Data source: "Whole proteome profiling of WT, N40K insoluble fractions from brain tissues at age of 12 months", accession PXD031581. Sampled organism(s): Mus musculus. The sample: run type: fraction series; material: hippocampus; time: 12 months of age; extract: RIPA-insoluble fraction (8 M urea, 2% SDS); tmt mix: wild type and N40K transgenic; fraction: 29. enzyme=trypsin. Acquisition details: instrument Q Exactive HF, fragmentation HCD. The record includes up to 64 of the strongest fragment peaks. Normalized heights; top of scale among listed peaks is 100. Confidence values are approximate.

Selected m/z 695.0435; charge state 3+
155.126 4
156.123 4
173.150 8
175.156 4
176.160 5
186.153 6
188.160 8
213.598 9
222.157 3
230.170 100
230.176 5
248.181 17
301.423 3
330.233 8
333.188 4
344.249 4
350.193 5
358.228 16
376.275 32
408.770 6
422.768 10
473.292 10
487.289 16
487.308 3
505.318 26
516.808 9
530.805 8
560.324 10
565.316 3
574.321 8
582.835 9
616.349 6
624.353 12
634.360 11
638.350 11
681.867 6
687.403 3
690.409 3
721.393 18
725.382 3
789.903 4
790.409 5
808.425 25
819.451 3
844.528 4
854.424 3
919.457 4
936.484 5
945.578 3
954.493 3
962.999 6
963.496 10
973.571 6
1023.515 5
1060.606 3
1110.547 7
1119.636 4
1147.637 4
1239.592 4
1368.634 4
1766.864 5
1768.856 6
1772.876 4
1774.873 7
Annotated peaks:
376.28 y1 +K[+229.1629]
505.32 y2 +E
634.36 y3 +E
721.39 y4 +S
808.43 y5 +S
936.48 y6 +Q
1023.52 y7 +S
1110.55 y8 +S
1239.59 y9 +E
1368.63 y10 +E
358.23 b1 +[+229.1629]-Q
844.53 b3 +K[+229.1629]E
422.77 b3^2+
973.57 b4 +E
487.29 b4^2+
1060.61 b5 +S
530.81 b5^2+
1147.64 b6 +S
574.32 b6^2+
638.35 b7^2+ +Q
681.87 b8^2+ +S
725.38 b9^2+ +S
789.90 b10^2+ +E
854.42 b11^2+ +E
487.31 y2-H2O
616.35 y3-H2O
790.41 y5-H2O
919.46 y6-NH3
565.32 b6-H2O^2+
330.23 a1
945.58 a4
1119.64 a6
230.17 tag ion
Candidate: [+229.1629]-QK[+229.1629]EESSQSSEEK[+229.1629]
Assignment confidence: 99%
Other candidates: none
PTMs: a TMT 6/10/11-plex tag on the N-terminus, a TMT 6/10/11-plex tag on K2 and a TMT 6/10/11-plex tag on K12
Calculated mass: 2082.1049 Da
Precursor mass error: +1.8 ppm
Backbone bonds with an ion: 11 of 11
Species: Mus musculus